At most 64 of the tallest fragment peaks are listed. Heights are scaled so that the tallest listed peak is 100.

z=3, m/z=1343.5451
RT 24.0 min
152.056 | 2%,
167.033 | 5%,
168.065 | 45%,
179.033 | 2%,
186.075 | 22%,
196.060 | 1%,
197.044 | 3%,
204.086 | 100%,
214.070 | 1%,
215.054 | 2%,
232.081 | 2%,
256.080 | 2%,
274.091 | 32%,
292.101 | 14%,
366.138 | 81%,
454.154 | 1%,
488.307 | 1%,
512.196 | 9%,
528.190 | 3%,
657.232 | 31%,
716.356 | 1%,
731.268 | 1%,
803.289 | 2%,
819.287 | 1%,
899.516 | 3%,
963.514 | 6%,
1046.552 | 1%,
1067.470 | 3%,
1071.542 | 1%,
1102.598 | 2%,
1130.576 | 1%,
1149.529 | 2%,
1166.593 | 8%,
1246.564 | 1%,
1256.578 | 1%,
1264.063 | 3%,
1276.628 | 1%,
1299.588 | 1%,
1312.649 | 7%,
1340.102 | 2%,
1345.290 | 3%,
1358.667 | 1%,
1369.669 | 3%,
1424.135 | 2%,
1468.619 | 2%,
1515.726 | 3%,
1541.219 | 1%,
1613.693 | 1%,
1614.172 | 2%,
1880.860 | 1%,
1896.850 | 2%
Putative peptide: not identified

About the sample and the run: The proteins had been digested by trypsin. How were the ions fragmented? By HCD.